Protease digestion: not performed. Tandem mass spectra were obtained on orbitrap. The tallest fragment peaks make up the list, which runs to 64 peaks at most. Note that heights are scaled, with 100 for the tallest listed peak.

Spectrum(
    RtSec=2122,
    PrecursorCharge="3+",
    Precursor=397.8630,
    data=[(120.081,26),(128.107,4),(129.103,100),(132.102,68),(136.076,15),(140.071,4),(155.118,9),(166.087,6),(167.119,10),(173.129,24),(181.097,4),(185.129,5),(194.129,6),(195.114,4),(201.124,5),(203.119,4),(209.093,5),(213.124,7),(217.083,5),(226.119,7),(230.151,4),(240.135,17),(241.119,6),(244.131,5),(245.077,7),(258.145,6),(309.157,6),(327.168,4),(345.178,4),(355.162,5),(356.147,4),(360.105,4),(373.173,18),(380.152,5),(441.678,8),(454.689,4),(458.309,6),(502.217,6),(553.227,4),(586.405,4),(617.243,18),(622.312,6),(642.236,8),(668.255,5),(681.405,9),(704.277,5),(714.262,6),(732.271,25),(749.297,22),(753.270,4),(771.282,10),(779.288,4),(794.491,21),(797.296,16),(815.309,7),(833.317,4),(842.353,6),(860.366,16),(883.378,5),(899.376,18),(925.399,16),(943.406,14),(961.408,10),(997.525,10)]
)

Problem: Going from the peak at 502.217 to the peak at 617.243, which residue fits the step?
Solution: Taking the difference yields 115.026, in agreement with aspartate (D), residue mass 115.027.

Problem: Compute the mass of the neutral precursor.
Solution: That works out to 1190.567 Da: (m/z − 1.00728) × 3.

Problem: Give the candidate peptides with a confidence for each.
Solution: KEDEDDKTVL
Assignment confidence: secure, 99%
Other possibilities: none

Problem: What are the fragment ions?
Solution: 132.10: y1, 230.15: a2, 240.14: b2-H2O, 241.12: b2-NH3, 258.15: b2, 345.18: a3, 355.16: b3-H2O, 356.15: b3-NH3, 360.11: internal DED, 373.17: b3, 502.22: b4, 617.24: b5, 704.28: a6, 714.26: b6-H2O, 732.27: b6, 842.35: b7-H2O, 860.37: b7, 943.41: b8-H2O, 961.41: b8

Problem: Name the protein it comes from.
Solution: Putative endoplasmin-like protein (HSP90B2P, Q58FF3), residues 341 to 350; number of other genes with the same peptide: 1.

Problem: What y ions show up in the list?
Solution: y1.

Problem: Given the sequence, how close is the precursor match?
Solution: The theoretical m/z is 397.8628, which gives an error of +0.4 ppm.